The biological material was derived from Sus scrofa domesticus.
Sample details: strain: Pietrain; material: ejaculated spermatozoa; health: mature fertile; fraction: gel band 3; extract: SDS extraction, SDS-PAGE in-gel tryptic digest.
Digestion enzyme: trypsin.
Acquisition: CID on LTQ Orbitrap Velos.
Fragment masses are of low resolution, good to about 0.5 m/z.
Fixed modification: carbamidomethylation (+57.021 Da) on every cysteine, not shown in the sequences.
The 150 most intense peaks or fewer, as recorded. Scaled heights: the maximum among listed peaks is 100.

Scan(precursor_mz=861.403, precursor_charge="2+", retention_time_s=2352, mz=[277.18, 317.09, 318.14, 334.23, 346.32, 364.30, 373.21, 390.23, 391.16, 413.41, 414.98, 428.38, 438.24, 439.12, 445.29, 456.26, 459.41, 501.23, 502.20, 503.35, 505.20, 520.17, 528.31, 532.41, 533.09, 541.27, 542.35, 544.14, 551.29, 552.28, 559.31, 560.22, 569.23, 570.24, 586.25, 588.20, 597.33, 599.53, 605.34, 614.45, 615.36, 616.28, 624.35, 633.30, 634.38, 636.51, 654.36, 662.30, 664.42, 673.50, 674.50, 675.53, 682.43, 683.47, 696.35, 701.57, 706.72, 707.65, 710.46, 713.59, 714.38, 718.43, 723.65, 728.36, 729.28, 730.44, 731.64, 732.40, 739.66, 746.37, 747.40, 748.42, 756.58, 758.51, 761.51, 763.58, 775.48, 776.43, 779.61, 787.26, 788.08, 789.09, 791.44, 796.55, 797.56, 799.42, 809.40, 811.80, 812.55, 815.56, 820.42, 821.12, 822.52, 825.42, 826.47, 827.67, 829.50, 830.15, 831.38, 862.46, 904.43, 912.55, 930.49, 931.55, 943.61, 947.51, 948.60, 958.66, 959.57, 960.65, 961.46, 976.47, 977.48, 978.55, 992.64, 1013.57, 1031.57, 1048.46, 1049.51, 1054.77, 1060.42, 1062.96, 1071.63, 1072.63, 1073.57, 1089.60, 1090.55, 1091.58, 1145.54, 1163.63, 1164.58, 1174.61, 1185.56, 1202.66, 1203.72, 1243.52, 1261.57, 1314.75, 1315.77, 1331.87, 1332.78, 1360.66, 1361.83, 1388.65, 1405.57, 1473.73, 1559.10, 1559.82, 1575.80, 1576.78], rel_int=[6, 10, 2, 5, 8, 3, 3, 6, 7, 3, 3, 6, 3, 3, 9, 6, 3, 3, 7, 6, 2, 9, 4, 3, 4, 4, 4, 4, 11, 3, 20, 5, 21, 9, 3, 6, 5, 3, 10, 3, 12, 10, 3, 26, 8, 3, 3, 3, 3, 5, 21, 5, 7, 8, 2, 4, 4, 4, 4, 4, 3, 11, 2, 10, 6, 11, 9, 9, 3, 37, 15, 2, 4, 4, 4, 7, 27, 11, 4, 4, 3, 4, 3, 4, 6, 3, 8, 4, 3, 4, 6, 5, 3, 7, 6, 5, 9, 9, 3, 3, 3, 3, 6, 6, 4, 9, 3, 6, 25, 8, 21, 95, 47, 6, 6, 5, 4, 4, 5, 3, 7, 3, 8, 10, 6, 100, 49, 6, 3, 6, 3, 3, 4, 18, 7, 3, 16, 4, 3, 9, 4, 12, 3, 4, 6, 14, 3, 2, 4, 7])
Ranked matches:
  GGEM(+15.99)EILNSTDNQGIK (high)
Modified residues: oxidation on M4; Theoretical neutral mass: 1720.7938 Da; Explained intensity: 55%; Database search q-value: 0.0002; Neutral mass: 1720.791 Da; Residues whose order the peaks leave open: G1-M4, N8-S9, G14-I15
Explained peaks: y4 = 445.29 | y5 = 559.31 | y6 = 674.50 | y7 = 775.48 | y9 = 976.47 | y10 = 1089.60 | y11 = 1202.66 | y12 = 1331.87 | b4 = 391.16 | b5 = 520.17 | b6 = 633.30 | b7 = 746.37 | b9 = 947.51 | b10 = 1048.46 | b13 = 1405.57 | b15 = 1575.80 | y5-NH3 = 542.35 | y9-NH3 = 959.57 | y10-H2O = 1071.63 | y10-NH3 = 1072.63 | b4-H2O = 373.21 | b5-H2O = 502.20 | b6-H2O = 615.36 | b7-H2O = 728.36 | b9-NH3 = 930.49 | b11-H2O = 1145.54 | b13-NH3 = 1388.65 | a6 = 605.34 | a7 = 718.43 | y5 M+1 = 560.22 | b6 M+1 = 634.38 | y6 M+1 = 675.53 | b7-H2O M+1 = 729.28 | b7 M+1 = 747.40 | y7 M+1 = 776.43 | b9 M+1 = 948.60 | y9-NH3 M+1 = 960.65 | y9 M+1 = 977.48 | y10-NH3 M+1 = 1073.57 | y10 M+1 = 1090.55 | y11 M+1 = 1203.72 | y12 M+1 = 1332.78